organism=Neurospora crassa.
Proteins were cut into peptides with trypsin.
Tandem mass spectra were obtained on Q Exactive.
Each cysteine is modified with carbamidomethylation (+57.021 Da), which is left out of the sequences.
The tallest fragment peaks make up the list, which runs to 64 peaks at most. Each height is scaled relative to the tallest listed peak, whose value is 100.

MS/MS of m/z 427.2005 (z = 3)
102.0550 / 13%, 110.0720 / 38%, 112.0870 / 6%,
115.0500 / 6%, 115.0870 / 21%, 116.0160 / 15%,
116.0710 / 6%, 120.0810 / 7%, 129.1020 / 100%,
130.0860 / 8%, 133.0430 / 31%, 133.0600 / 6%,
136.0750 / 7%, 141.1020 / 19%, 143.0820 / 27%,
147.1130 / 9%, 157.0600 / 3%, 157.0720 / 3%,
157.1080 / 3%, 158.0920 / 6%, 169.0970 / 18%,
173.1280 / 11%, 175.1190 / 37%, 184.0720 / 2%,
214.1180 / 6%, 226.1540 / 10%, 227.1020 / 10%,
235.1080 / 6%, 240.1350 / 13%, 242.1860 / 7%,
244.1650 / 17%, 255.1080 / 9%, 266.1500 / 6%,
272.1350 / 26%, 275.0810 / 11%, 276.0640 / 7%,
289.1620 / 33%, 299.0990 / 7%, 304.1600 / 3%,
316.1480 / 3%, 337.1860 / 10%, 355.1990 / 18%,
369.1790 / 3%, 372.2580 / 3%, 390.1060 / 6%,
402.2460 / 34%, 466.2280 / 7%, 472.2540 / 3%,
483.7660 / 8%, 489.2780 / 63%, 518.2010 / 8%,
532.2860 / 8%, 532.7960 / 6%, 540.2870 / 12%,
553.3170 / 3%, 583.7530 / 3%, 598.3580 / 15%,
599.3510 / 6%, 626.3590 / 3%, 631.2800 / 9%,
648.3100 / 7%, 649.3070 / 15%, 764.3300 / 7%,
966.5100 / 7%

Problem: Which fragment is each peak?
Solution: 112.0870 = immonium R-NH3, 133.0430 = immonium C(cam), 141.1020 = b3-H2O^2, 157.1080 = y1-H2O, 158.0920 = y1-NH3, 175.1190 = y1, 242.1860 = b2, 272.1350 = y2-NH3, 275.0810 = internal GGC, 289.1620 = y2, 316.1480 = b6^2, 390.1060 = internal GGCD, 402.2460 = y3, 472.2540 = y4-NH3, 489.2780 = y4, 583.7530 = y10^2, 631.2800 = b6, 649.3070 = y5, 764.3300 = y6

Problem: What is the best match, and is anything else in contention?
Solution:
1. LKGGCDCSINR | confident